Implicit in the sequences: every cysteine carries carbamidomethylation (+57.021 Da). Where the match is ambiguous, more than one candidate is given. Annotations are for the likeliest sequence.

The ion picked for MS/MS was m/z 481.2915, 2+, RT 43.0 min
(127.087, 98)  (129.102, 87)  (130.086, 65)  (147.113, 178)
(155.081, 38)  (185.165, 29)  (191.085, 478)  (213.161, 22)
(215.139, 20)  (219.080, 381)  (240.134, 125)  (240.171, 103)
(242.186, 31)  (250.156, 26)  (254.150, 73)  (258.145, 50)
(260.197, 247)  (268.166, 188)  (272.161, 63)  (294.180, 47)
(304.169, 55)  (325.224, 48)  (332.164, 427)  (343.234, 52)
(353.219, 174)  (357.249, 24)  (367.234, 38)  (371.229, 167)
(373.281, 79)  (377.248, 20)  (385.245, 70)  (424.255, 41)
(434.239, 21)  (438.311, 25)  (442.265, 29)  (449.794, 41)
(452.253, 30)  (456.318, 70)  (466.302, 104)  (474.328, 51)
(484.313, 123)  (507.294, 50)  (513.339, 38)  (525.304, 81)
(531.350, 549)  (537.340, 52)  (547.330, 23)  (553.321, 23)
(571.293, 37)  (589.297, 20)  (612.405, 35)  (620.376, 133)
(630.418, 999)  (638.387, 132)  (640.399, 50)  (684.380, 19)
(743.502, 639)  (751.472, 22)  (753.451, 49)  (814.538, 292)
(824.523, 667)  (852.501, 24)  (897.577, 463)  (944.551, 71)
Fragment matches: y1-H2O+ = 129.102 | y1-NH3+ = 130.086 | y1+ = 147.113 | b2-CH4SO+ = 155.081 | IV-CO internal = 185.165 | a2+ = 191.085 | IV internal = 213.161 | TI internal = 215.139 | b2+ = 219.080 | VGT-H2O internal = 240.134 | y2-H2O+ = 242.186 | GTI-H2O internal = 254.150 | VGT internal = 258.145 | y2+ = 260.197 | b3-CH4SO+ = 268.166 | GTI internal = 272.161 | a3+ = 304.169 | b3+ = 332.164 | b4-CH4SO+ = 367.234 | IVGT internal = 371.229 | y3+ = 373.281 | GTII internal = 385.245 | b5-CH4SO+ = 424.255 | y4-H2O+ = 456.318 | y4+ = 474.328 | y5-H2O+ = 513.339 | b6-CH4SO+ = 525.304 | y5+ = 531.350 | b6-H2O+ = 571.293 | b6+ = 589.297 | y6-H2O+ = 612.405 | y6+ = 630.418 | b7-CH4SO+ = 638.387 | b7-H2O+ = 684.380 | y7+ = 743.502 | b8-CH4SO+ = 751.472 | y8+ = 814.538
Candidate sequences:
1. M[Oxidation]AIVGTIIK [0.99]
Mods: oxidation on M1
Chemical formula: C43H80N10O12S
Share of listed intensity explained: 70%
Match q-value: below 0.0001
Protein: Phenol-soluble modulin alpha 4 peptide (psmA4, P0C823)
Neutral mass: 960.568 Da
Residues the ladder does not order: none

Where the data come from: The material is from Staphylococcus aureus. Protein cleavage by trypsin. The experiment used Orbitrap Fusion Lumos as its mass spectrometer.